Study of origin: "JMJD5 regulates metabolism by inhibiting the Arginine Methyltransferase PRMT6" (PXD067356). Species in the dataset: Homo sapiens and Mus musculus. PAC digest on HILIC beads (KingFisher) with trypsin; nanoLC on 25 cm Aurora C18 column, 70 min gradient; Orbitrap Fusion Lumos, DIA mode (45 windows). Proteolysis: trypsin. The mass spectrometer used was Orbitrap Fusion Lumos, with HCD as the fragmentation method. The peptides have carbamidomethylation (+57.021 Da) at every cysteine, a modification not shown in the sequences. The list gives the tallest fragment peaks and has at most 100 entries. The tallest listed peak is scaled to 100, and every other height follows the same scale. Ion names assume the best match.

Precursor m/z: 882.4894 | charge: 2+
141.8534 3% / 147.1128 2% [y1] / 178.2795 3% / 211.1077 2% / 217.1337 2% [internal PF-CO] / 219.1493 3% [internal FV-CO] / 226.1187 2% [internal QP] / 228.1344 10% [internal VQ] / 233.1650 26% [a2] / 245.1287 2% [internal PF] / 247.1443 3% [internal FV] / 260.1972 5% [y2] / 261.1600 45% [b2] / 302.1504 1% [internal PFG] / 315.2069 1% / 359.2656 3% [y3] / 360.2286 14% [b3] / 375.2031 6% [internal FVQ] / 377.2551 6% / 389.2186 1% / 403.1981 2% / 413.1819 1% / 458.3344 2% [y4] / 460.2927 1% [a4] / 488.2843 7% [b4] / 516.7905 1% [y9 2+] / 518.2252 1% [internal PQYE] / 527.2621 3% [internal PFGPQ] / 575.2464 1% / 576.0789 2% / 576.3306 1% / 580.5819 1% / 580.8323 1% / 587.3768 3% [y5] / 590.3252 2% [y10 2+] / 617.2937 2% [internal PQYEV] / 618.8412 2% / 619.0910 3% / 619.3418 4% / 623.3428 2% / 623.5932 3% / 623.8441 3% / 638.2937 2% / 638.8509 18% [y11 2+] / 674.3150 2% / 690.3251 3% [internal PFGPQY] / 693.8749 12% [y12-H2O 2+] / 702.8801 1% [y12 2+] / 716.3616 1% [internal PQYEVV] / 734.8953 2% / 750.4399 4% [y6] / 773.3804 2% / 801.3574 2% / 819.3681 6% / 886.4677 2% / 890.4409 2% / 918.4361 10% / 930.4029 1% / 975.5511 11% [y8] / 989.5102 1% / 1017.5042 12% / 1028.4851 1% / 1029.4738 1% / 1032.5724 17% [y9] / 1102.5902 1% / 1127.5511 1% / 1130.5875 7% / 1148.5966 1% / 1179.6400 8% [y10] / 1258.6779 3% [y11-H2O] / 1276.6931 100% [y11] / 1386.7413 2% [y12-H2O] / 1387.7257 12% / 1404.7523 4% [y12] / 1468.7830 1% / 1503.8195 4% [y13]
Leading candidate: IFVQPFGPQYEVVLK (99%)
Monoisotopic mass: 1762.9658 Da
Mass error: -0.9 ppm
Cleavages seen: 12 of 14
Protein match: Centrosomal protein of 192 kDa (CEP192, Q8TEP8)
Neutral mass: 1762.964 Da